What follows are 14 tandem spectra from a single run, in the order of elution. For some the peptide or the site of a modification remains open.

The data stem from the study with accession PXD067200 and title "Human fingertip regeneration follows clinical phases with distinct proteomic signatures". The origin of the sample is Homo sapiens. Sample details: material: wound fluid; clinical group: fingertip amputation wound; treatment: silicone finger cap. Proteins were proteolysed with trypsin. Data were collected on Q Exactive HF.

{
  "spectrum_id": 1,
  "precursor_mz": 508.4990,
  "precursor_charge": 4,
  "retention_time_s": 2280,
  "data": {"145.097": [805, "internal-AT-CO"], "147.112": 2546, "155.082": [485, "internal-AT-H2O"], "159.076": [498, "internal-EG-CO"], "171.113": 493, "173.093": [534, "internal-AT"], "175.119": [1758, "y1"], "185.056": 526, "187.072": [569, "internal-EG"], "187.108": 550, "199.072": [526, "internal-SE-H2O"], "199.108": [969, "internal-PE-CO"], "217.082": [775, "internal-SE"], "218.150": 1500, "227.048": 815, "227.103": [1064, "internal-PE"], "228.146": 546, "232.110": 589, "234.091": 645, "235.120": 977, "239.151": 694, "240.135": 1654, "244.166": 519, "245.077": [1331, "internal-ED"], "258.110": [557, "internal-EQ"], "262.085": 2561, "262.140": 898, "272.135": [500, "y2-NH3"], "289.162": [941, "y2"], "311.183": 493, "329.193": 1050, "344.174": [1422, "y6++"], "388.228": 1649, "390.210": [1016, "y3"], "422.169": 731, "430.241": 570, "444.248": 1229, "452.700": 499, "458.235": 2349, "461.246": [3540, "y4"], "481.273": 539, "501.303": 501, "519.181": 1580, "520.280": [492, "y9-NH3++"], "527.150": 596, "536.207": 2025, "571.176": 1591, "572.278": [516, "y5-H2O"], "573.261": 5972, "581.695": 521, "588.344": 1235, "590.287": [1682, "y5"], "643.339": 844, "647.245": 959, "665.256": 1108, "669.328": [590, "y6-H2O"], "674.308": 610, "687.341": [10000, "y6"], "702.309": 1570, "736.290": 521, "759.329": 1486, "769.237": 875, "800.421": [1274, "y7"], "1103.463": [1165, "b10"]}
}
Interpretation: (+27.99)-KATEDEGSEQKIPEATNR
Certainty: toss-up
Other candidates: KAT(+27.99)EDEGSEQKIPEATNR, long shot; KATEDEGSEQK(+27.99)IPEATNR, long shot; KATEDEGS(+27.99)EQKIPEATNR, long shot
Same sequence; the site is what is uncertain.

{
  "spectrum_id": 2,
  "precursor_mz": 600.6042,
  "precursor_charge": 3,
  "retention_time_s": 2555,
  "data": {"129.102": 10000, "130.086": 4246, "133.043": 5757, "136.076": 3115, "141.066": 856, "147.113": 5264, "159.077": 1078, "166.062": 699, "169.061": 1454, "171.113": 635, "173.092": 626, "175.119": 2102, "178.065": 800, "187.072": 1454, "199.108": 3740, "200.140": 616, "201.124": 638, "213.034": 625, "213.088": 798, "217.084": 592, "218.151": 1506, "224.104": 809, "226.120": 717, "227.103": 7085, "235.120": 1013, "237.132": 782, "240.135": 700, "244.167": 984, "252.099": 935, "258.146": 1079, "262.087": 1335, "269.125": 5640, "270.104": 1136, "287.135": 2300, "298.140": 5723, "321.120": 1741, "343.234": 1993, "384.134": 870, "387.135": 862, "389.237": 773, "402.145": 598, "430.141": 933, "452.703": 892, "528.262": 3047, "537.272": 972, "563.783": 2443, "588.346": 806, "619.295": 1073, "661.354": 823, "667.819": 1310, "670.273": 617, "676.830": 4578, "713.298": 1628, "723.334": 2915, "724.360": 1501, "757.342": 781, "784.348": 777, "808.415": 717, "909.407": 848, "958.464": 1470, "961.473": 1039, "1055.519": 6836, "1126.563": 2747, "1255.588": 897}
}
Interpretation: not identified

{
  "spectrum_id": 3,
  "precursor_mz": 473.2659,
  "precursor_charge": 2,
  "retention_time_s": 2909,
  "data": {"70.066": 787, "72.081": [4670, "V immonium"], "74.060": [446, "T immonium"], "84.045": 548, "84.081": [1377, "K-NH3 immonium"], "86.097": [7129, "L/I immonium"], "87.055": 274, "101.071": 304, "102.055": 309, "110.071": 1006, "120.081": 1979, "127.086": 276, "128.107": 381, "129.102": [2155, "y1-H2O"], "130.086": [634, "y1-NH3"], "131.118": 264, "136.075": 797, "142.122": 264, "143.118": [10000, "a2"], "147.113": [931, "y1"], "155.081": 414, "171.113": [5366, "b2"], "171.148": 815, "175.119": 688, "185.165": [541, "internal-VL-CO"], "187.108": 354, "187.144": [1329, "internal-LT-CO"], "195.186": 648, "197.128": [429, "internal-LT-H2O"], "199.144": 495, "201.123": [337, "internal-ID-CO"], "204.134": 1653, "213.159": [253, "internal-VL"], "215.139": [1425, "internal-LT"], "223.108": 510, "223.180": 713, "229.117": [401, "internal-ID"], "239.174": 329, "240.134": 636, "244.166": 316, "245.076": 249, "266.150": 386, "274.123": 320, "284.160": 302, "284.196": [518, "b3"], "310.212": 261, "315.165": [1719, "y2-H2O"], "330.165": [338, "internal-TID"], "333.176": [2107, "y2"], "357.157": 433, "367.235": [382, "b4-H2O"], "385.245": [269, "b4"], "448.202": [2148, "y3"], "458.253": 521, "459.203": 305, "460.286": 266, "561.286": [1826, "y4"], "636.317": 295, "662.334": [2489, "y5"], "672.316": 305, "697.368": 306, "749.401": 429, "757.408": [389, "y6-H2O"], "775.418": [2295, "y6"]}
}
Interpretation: AVLTIDE(+57.02)K
Certainty: likely
Other candidates: none

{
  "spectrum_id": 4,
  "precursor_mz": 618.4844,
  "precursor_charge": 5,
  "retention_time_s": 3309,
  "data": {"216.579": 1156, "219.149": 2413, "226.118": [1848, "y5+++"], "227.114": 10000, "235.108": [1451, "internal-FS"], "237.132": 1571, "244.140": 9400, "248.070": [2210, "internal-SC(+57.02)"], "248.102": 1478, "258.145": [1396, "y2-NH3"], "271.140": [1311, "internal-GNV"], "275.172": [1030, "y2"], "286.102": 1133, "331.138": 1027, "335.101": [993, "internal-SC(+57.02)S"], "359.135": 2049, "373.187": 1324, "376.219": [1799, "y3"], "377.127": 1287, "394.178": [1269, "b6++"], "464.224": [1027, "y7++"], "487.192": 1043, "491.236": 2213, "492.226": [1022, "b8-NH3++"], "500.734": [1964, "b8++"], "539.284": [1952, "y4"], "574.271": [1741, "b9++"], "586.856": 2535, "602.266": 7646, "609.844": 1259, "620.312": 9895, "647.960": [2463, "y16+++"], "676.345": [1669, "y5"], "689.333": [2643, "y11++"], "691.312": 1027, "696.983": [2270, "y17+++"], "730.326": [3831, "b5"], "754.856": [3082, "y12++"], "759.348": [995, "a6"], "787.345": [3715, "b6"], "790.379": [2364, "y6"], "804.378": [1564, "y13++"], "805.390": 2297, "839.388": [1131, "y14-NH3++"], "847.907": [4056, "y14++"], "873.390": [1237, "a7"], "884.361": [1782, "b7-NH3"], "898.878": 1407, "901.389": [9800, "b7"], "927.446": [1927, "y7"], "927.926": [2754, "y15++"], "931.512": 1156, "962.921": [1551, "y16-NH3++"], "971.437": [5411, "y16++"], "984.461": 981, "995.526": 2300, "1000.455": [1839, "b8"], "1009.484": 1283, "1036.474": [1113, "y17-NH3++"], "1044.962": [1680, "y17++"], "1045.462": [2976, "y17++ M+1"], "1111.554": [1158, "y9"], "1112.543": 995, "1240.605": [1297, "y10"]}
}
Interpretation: (+43.01)-SRWQEGNVFSC(+57.02)SVMHEALHNHYTQK
Certainty: long shot
Other candidates: none

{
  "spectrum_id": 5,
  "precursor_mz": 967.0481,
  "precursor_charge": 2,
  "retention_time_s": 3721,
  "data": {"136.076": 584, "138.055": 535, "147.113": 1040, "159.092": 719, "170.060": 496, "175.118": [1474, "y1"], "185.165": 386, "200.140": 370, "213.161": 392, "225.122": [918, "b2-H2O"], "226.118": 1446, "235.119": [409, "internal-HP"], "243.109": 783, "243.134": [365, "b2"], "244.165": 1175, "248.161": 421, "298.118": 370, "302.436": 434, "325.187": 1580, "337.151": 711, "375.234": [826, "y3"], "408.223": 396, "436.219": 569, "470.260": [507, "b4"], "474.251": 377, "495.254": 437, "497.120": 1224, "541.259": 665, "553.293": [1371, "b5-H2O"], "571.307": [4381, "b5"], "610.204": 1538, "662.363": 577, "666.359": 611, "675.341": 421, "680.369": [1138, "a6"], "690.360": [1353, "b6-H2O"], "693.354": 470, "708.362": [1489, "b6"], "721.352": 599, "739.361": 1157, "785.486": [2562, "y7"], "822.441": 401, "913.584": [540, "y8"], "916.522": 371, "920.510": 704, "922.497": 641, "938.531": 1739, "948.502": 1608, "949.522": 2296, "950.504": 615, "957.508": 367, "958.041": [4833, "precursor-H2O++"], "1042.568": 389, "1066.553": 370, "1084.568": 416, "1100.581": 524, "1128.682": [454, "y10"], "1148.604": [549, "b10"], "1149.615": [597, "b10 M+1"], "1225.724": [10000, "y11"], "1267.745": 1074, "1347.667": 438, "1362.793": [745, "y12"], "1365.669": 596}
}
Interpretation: (+42.01)-LSINTHPSQKPLSITVR
Certainty: very likely
Other candidates: none
Elemental formula: C85H145N25O26
Calculated mass: 1932.0793 Da
Explained intensity: 51%
Bonds covered: 9 of 16

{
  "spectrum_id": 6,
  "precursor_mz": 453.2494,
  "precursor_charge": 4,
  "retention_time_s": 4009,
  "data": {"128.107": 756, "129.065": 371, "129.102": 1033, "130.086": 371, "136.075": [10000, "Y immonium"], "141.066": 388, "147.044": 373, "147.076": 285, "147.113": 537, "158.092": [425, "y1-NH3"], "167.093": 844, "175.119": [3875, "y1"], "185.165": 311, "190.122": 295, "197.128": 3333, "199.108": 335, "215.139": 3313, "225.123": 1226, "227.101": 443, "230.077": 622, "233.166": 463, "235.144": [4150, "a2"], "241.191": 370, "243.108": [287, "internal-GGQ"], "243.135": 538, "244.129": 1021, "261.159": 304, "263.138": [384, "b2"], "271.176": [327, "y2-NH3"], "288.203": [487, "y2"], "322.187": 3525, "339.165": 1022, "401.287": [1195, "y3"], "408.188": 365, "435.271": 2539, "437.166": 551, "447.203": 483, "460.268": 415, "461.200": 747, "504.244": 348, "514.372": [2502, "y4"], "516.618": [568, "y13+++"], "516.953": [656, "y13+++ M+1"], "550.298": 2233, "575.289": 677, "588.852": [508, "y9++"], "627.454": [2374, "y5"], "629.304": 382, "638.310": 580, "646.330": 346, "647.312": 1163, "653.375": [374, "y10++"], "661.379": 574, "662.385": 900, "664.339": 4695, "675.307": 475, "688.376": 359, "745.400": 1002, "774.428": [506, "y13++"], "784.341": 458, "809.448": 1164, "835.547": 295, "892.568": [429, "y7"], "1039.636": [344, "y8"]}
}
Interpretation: YVGGQEHFAH(+57.02)LLILR
Certainty: likely
Other candidates: YVGGQEH(+57.02)FAHLLILR, long shot
Same sequence; the site is what is uncertain.

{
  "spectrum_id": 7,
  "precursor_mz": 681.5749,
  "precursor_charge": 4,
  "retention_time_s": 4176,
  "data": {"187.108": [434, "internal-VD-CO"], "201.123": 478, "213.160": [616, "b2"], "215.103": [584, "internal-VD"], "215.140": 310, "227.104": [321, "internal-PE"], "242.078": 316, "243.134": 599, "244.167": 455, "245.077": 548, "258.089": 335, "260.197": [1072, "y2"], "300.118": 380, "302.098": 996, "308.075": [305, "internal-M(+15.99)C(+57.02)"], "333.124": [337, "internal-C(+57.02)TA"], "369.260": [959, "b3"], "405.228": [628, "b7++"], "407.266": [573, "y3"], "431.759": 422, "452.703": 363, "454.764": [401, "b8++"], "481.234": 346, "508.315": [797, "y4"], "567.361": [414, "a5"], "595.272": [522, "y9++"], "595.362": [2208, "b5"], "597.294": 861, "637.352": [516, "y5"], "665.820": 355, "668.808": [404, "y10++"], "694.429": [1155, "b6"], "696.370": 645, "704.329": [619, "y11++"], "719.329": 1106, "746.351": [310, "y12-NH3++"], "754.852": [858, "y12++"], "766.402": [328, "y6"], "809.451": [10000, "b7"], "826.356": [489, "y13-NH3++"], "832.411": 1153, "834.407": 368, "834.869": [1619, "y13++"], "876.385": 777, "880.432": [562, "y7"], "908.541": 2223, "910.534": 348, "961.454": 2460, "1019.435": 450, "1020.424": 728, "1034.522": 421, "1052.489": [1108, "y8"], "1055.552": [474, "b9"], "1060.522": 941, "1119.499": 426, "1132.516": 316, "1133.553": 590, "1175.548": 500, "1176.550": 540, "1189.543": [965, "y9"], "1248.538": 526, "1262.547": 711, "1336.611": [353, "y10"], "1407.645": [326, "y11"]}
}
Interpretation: LVRPEVDVM(+15.99)C(+57.02)TAFHD(+57.02)NEETFLK
Certainty: likely
Other candidates: LVRPEVDVM(+15.99)C(+57.02)TAFH(+57.02)DNEETFLK, long shot
Same sequence; the site is what is uncertain.

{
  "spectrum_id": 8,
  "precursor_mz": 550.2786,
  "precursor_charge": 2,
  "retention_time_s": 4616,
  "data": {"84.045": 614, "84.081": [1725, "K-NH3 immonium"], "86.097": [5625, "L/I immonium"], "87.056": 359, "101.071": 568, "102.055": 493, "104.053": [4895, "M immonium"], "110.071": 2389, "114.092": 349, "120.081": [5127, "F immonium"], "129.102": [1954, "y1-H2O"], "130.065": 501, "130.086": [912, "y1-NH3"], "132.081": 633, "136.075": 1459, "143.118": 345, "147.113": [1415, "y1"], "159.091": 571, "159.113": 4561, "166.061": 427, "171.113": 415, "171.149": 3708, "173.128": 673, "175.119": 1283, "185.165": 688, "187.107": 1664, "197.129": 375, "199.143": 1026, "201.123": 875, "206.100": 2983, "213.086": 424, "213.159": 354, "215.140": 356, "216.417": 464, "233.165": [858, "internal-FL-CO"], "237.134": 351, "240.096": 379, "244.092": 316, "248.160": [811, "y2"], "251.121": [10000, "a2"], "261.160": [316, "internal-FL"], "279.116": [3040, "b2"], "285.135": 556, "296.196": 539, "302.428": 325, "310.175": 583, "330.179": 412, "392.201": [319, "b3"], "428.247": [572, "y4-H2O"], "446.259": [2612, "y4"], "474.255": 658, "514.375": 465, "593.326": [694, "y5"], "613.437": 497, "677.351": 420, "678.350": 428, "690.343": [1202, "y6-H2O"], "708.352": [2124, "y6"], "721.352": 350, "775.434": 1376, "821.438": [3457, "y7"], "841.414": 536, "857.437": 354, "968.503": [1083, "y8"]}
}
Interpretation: MFLS(+27.99)FPTTK
Certainty: very likely
Other candidates: none
Elemental formula: C52H78N10O14S
Calculated mass: 1098.5420 Da
Explained intensity: 57%
Bonds covered: 7 of 8

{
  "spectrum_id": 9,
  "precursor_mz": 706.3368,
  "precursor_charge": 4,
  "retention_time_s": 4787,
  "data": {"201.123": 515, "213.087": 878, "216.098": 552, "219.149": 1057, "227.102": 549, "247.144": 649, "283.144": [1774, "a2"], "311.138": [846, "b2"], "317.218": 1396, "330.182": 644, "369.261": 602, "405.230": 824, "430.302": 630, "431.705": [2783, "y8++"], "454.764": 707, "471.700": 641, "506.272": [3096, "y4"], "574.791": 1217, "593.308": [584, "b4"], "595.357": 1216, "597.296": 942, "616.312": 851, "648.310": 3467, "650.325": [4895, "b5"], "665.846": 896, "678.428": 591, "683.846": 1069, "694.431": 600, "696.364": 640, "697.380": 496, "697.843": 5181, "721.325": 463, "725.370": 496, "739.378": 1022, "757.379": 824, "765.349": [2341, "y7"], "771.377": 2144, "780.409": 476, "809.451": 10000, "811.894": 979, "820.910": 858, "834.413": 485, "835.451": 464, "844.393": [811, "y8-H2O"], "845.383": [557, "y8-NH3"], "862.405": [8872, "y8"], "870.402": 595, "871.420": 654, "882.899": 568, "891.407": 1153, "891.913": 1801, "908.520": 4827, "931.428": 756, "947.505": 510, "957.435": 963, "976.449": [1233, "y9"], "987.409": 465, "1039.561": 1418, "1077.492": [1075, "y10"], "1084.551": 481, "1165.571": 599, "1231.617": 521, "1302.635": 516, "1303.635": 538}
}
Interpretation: YFK(+57.02)PGM(+15.99)PFDLMVFVTNPDGSPAYR
Certainty: long shot
Other candidates: YFK(+57.02)P(+15.99)GMPFDLMVFVTNPDGSPAYR, long shot; YFK(+57.02)PGMPFDLM(+15.99)VFVTNPDGSPAYR, long shot; YFKPGM(+15.99)PFD(+57.02)LMVFVTNPDGSPAYR, long shot
Same sequence; the site is what is uncertain.

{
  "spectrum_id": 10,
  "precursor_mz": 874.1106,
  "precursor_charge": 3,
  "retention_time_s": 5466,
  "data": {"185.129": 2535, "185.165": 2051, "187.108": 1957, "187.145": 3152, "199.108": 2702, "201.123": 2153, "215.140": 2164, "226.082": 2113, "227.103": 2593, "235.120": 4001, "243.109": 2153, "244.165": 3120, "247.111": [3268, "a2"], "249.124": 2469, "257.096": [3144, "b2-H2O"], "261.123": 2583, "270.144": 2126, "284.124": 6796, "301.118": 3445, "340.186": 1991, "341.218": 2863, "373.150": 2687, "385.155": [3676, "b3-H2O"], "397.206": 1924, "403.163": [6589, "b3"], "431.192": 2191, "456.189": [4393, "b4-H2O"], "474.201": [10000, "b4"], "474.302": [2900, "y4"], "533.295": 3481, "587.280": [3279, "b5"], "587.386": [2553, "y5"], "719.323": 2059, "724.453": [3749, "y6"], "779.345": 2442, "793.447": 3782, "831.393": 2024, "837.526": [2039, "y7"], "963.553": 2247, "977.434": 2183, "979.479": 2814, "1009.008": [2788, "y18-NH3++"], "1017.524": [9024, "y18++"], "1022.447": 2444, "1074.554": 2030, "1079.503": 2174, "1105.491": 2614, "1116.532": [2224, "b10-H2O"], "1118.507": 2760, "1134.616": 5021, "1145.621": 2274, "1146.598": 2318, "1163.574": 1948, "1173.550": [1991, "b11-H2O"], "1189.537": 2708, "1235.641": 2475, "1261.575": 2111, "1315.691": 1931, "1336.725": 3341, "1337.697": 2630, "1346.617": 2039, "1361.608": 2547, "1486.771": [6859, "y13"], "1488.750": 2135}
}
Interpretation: (+42.01)-TMQALPYSTVGNSNNYLHLSVLR
Certainty: long shot
Other candidates: none

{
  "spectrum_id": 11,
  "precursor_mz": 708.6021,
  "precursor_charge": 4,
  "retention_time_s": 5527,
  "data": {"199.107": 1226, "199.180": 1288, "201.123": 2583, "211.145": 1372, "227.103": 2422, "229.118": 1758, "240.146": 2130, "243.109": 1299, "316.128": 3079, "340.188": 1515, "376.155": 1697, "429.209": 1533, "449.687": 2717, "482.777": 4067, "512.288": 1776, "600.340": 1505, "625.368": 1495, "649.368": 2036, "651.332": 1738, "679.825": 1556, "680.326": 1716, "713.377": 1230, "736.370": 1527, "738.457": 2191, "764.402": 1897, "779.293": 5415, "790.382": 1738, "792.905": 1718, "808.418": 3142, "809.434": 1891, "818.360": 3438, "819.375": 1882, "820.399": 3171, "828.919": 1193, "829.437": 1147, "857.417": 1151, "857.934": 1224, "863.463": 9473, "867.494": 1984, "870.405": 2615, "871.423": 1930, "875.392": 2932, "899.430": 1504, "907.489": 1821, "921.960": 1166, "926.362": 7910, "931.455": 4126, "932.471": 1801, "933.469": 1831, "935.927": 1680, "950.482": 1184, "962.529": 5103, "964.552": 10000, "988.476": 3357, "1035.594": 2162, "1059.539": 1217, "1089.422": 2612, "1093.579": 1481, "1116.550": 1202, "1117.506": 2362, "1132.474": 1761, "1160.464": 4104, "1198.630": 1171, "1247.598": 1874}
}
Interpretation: no confident match

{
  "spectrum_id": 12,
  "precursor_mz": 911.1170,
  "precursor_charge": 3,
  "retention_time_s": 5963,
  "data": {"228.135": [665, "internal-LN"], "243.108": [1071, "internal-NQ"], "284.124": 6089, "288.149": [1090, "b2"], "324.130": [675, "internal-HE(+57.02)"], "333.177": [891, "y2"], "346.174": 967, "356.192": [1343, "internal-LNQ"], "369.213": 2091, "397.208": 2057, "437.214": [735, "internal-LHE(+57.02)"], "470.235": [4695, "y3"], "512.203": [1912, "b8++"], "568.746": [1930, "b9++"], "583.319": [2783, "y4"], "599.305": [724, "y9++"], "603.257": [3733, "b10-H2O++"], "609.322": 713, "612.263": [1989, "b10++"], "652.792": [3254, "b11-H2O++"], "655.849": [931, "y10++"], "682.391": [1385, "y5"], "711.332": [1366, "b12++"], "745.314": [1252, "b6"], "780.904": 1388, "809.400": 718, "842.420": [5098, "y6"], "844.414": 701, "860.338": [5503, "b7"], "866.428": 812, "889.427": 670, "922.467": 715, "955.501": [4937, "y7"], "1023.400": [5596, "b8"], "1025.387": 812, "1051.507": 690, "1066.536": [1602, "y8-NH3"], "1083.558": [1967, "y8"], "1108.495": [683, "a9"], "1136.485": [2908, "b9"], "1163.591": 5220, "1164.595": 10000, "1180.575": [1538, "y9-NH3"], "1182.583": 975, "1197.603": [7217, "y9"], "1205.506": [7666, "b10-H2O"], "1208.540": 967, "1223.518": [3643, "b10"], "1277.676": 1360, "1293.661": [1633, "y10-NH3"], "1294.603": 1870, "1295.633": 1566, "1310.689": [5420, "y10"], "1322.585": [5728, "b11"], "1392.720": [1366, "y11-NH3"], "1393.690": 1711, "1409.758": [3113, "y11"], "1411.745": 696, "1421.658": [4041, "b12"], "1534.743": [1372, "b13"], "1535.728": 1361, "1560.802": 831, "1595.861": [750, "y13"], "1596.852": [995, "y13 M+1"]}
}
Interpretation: RMPC(+57.02)AEDYLSVVLNQLC(+57.02)VLHE(+57.02)K
Certainty: toss-up
Other candidates: RMPC(+57.02)AEDYLSVVLNQLC(+57.02)VLH(+57.02)EK, long shot; RMPC(+57.02)AEDYLSVVLNQLC(+57.02)VLHEK(+57.02), long shot
Same sequence; the site is what is uncertain.

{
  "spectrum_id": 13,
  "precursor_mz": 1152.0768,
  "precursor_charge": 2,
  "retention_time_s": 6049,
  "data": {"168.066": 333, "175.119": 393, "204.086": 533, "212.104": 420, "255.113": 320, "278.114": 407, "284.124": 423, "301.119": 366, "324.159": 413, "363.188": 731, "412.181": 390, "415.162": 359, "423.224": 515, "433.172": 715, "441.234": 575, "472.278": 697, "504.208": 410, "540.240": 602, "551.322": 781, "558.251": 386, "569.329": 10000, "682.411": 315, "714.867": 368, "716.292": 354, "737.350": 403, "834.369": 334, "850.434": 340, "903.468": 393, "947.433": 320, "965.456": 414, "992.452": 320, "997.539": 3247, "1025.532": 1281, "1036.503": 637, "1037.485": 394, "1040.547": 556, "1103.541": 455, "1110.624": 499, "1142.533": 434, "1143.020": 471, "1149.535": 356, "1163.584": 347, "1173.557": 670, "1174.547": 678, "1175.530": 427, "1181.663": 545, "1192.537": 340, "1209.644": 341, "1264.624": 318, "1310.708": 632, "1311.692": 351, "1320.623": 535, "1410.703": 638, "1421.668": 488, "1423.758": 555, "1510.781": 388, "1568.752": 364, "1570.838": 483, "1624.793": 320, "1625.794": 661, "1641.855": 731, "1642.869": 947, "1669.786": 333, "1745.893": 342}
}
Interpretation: not identified

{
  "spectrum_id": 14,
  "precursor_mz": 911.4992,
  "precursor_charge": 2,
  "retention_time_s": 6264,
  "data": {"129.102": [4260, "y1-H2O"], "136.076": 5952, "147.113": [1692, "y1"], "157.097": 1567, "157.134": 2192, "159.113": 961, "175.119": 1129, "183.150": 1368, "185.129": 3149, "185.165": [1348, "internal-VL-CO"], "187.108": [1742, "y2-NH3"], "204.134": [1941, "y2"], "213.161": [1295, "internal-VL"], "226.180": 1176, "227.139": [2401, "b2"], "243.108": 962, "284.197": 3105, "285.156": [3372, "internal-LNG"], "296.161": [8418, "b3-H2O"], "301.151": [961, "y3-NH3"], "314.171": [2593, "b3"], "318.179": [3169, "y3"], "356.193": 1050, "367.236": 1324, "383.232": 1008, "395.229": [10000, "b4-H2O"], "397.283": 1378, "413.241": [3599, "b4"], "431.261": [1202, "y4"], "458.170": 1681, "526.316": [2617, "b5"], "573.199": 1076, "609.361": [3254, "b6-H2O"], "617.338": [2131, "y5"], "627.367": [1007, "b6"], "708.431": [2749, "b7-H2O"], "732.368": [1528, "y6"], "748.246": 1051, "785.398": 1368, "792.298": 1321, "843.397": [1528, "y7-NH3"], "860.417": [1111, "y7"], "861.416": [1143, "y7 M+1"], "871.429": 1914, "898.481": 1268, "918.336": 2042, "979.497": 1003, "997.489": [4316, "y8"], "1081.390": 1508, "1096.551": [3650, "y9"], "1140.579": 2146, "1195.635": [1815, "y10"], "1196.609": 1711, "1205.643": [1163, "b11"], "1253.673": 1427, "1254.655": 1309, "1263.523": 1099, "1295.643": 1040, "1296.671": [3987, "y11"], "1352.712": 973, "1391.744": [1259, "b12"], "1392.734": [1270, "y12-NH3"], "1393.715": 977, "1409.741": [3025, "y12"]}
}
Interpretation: (+27.99)-VVSVLTVVHQDWLNGK
Certainty: very likely
Other candidates: none
Elemental formula: C83H132N22O24
Calculated mass: 1820.9785 Da
Explained intensity: 63%
Bonds covered: 14 of 15